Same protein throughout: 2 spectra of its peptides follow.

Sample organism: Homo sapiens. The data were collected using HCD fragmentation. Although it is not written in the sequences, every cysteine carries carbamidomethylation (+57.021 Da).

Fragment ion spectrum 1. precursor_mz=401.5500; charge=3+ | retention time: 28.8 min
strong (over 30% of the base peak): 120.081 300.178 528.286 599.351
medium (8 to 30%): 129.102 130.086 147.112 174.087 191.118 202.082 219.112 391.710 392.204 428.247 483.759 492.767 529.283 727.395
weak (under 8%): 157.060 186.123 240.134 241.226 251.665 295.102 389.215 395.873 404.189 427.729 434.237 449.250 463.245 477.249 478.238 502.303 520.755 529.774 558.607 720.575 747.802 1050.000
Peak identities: 147.112 [y1 +K], 477.249 [y4 +QAM], 727.395 [y6 +LH], 428.247 [y7 2+ +K], 492.767 [y8 2+ +E], 528.286 [y9 2+ +A], 219.112 [b2 +FA], 427.729 [b7 2+], 463.245 [b8 2+ +A], 129.102 [y1-H2O], 130.086 [y1-NH3], 483.759 [y8-H2O 2+], 191.118 [a2], 395.873 [parent-NH3 3+], 120.081 [immonium F]
Proposed peptides:
- FAEKLHQAMK	0.99

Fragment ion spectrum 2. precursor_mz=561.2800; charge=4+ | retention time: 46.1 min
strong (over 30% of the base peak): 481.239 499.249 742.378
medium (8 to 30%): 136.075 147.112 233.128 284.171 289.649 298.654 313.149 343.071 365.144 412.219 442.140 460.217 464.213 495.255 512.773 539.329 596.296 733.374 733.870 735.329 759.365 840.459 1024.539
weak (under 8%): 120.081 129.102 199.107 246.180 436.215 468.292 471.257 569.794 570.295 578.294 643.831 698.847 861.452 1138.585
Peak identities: 147.112 [y1 +K], 284.171 [y2 +H], 468.292 [y4 +AL], 539.329 [y5 +A], 840.459 [y8 +SDV], 1024.539 [y10 +PS], 512.773 [y10 2+], 1138.585 [y11 +N], 569.794 [y11 2+], 742.378 [y14 2+ +PTF], 495.255 [y14 3+], 313.149 [b4], 412.219 [b5 +V], 499.249 [b6 +S], 759.365 [b8 +PY], 129.102 [y1-H2O], 733.374 [y14-H2O 2+], 733.870 [y14-NH3 2+], 481.239 [b6-H2O], 578.294 [b7-H2O], 471.257 [a6], 199.107 [int PT], 460.217 [int PTFN], 120.081 [immonium F], 136.075 [immonium Y], 570.295 [y11 2+ iso1]
Proposed peptides:
- PGSAVSPYPTFNPSSDVAALHK	0.99

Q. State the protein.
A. Annexin A1 (ANXA1, P04083).

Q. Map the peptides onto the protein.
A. PGSAVSPYPTFNPSSDVAALHK (32-53), FAEKLHQAMK (278-287).

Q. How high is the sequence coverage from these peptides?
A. The coverage comes to 32 of 346 residues, or 9%.